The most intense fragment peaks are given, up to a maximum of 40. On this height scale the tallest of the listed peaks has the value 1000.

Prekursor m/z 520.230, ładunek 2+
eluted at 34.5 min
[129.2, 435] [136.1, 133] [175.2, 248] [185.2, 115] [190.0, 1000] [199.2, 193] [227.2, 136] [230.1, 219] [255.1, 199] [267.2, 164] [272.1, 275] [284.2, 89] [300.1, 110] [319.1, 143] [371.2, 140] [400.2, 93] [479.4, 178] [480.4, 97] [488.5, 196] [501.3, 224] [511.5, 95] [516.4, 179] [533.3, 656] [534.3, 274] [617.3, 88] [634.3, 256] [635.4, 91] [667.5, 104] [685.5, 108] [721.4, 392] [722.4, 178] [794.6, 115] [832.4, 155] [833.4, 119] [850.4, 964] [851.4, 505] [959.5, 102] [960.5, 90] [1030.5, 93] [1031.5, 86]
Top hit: (+42.01)-M(+15.99)ESTPFNR
Estimated confidence: 99%
Modified residues: acetylation on the N-terminus and oxidation on M1; Calculated monoisotopic mass: 1038.4440 Da; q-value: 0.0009; Protein match: LIM domain and actin-binding protein 1 (Lima1, Q9ERG0); Protein's organism: Mus musculus; Measured neutral mass: 1038.445 Da; Order not fixed by the main ion series: P5-N7
Fragment annotation: 175.2: y1, 190.0: b1, 267.2: y4^2, 272.1: y2-NH3, 319.1: b2, 511.5: parent-H2O^2, 533.3: y4, 534.3: y4 iso1, 617.3: y5-NH3, 634.3: y5, 635.4: y5 iso1, 721.4: y6, 722.4: y6 iso1, 832.4: y7-H2O, 850.4: y7, 851.4: y7 iso1

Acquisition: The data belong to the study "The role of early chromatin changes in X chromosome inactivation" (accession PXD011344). Derived from Mus musculus. Sample details: strain: TX1072 female embryonic stem cell line or derived clone; material: embryonic stem cell nuclear extract; extract: anti-FLAG immunoprecipitation, on-bead digest. The proteins were cleaved with trypsin. For these measurements the instrument was Orbitrap Fusion and fragmentation was done by HCD. Expect fragment mass errors of up to 0.5 m/z.